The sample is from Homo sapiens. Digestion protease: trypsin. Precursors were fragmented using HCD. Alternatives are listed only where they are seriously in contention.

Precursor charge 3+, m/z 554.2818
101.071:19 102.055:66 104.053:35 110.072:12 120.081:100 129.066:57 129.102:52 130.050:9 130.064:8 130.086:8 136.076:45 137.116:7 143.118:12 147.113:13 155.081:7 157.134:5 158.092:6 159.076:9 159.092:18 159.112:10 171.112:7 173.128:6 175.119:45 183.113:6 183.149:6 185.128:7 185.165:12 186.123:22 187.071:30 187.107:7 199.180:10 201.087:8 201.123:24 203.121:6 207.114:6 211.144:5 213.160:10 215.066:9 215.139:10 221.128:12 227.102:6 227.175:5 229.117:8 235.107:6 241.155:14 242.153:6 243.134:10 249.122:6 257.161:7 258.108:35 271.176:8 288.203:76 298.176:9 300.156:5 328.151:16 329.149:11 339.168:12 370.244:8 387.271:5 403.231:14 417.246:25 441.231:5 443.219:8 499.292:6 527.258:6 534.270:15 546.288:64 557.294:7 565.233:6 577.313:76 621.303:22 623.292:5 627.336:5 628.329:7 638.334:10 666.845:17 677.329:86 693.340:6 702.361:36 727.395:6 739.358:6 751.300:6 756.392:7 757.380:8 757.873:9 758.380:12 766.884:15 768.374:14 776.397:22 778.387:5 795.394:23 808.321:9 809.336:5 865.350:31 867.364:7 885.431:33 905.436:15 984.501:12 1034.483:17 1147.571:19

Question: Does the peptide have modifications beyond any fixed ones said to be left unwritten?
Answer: Yes, it has deamidation on Q12.

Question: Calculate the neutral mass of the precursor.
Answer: In daltons, 1659.824, from (m/z − 1.00728) × 3.

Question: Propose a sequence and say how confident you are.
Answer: AGEAGKLEEVMQ(+0.98)ELR [0.99]

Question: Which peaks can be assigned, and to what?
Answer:
| m/z | ion |
|---|---|
| 175.119 | y1 |
| 288.203 | y2 |
| 417.246 | y3 |
| 546.288 | y4 |
| 677.329 | y5 |
| 339.168 | y5²⁺ |
| 776.397 | y6 |
| 905.436 | y7 |
| 1034.483 | y8 |
| 1147.571 | y9 |
| 638.334 | y10²⁺ |
| 666.845 | y11²⁺ |
| 702.361 | y12²⁺ |
| 766.884 | y13²⁺ |
| 795.394 | y14²⁺ |
| 129.066 | b2 |
| 258.108 | b3 |
| 329.149 | b4 |
| 756.392 | b8 |
| 885.431 | b9 |
| 443.219 | b9²⁺ |
| 984.501 | b10 |
| 158.092 | y1-NH3 |
| 271.176 | y2-NH3 |
| 758.380 | y6-H2O |
| 757.873 | y13-H2O²⁺ |
| 249.122 | b6-NH3²⁺ |
| 739.358 | b8-NH3 |
| 101.071 | a2 |
| 159.076 | int. GE-CO |
| 186.123 | int. GK |
| 187.071 | int. GE |
| 201.087 | int. EA |
| 201.123 | int. EV-CO |
| 215.139 | int. LE-CO |
| 229.117 | int. EV |
| 243.134 | int. LE |
| 257.161 | int. AGK |
| 370.244 | int. AGKL |
| 102.055 | imm(E) |
| 104.053 | imm(M) |

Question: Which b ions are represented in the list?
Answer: b2, b3, b4, b8, b9 and b10.

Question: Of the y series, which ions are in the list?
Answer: y1, y2, y3, y4, y5, y6, y7, y8, y9, y10, y11, y12, y13 and y14.